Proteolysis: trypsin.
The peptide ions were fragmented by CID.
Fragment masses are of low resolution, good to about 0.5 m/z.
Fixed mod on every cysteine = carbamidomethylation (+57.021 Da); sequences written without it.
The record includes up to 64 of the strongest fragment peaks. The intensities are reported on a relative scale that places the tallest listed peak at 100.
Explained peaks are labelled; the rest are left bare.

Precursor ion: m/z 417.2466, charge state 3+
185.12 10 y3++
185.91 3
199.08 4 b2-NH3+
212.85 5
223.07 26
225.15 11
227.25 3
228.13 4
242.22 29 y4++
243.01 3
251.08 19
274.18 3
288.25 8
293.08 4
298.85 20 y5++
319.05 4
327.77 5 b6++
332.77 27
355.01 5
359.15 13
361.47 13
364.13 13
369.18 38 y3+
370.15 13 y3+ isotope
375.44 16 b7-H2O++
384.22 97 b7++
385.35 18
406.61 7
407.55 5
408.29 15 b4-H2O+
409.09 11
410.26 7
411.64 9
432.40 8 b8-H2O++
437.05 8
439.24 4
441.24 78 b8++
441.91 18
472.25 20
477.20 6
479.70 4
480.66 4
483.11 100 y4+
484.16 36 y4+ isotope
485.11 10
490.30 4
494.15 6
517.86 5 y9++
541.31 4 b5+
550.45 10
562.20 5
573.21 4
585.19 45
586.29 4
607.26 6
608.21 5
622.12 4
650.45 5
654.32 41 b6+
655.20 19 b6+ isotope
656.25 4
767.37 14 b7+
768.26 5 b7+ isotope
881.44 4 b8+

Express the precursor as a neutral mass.
1248.718 Da = 3 × (m/z − 1.00728).

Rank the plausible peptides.
  KSPLDIINPPR	firm, 98%

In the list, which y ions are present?
y3, y4, y5 and y9.

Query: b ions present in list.
b5, b6, b7 and b8.

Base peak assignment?
Assignment for m/z 483.11: y4+, i.e. the last 4 residues (NPPR), charge 1+.

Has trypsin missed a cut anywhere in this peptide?
Yes, 1: after K1.